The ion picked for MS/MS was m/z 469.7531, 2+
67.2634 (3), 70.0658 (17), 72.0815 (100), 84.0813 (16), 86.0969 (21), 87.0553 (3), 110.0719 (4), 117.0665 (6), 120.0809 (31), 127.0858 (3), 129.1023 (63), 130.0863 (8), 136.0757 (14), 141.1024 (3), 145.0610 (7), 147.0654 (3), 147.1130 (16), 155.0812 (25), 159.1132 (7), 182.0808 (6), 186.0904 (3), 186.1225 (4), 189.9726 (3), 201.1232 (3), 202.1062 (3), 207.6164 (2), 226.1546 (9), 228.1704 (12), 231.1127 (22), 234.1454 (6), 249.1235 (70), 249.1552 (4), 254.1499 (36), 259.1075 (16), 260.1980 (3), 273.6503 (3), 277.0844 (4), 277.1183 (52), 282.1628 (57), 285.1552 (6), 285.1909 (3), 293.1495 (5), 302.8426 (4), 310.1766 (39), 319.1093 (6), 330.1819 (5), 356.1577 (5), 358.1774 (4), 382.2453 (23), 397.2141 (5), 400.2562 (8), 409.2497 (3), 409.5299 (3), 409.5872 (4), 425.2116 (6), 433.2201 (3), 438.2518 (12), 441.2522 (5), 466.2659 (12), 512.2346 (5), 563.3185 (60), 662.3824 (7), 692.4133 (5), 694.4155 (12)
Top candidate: EFVPGVKY
Match confidence: confident, 99%
Not ruled out: none in contention
Modifications: none; Formula: C46H67N9O12; Precursor error: +0.8 ppm; Intensity explained: 67%; Cleavages seen: 5 of 7; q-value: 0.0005; Observed mass: 937.492 Da; Residues the ladder does not order: E1-F2, G5-V6
Peak assignments: Imm-P at 70.0658; Imm-V at 72.0815; Imm-K-NH3 at 84.0813; Imm-F at 120.0809; int(PG-CO) at 127.0858; Imm-Y at 136.0757; int(PG) at 155.0812; y1 at 182.0808; int(VK) at 228.1704; a2 at 249.1235; int(VPG) at 254.1499; b2-H2O at 259.1075; y5-NH3 2+ at 273.6503; b2 at 277.1183; y5 2+ at 282.1628; int(GVK) at 285.1909; y2-NH3 at 293.1495; y2 at 310.1766; b3-H2O at 358.1774; int(PGVK) at 382.2453; y4 at 466.2659; y5 at 563.3185; y6 at 662.3824

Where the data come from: Species: Mus musculus. Sample conditions: strain: NRAS-mutated mouse melanoma cells; material: cultured melanoma cells; medium: HAM F-12 with 10% fetal bovine serum; extract: anti-ARAF immunoprecipitation, on-bead tryptic digest. Proteolysis was carried out with trypsin. The instrument in this experiment was Q Exactive HF-X; ions were fragmented by HCD.